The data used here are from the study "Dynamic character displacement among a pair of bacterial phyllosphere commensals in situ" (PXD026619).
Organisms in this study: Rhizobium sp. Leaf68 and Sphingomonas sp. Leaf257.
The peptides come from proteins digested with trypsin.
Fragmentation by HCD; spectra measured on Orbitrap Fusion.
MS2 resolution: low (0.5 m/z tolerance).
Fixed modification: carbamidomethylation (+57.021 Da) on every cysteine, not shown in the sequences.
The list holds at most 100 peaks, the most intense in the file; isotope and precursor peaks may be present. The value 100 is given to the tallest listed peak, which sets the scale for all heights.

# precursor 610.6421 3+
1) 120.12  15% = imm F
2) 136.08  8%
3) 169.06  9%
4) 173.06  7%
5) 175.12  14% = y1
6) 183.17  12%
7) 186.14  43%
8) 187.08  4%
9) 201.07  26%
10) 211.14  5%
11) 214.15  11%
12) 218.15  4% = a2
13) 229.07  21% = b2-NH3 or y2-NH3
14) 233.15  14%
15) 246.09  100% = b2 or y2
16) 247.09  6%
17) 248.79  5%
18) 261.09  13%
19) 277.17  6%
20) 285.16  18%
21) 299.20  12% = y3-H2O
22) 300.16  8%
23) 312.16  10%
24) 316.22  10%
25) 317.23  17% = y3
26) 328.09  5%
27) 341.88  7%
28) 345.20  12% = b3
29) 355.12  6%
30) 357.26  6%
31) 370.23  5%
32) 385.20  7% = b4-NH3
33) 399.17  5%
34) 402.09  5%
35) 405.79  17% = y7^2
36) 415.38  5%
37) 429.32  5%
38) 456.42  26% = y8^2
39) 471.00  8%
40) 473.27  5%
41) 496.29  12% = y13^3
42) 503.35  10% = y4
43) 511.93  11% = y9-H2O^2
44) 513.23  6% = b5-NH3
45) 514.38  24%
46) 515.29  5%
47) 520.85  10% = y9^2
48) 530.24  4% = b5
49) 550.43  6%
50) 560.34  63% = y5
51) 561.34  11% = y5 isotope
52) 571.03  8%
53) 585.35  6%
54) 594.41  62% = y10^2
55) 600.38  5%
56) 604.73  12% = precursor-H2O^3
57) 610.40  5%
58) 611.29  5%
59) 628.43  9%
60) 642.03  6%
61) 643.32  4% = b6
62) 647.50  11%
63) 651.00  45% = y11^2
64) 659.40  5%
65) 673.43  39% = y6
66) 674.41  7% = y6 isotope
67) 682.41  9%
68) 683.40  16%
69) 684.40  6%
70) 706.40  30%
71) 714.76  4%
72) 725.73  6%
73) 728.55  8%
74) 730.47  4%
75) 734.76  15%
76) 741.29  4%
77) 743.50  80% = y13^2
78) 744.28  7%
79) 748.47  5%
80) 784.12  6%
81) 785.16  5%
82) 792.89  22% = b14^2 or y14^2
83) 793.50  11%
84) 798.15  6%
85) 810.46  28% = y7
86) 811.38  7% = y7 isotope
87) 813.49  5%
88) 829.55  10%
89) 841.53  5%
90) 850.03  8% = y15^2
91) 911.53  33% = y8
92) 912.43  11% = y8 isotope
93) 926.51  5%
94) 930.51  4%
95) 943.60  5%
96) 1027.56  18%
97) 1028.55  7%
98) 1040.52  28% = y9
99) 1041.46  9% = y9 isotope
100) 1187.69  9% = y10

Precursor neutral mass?
1828.904 Da; that is (m/z − 1.00728) times 3.

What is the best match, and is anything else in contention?
MNVGQIFETHLGWAAR
Certainty: 99%

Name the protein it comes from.
DNA-directed RNA polymerase subunit beta (rpoB, A0ABU5LLR7, Sphingomonas sanguinis), residues 1138 to 1153; it is shared, with other genes numbering 1.

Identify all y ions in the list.
y1, y3, y4, y5, y6, y7, y8, y9, y10, y11, y13 and y15.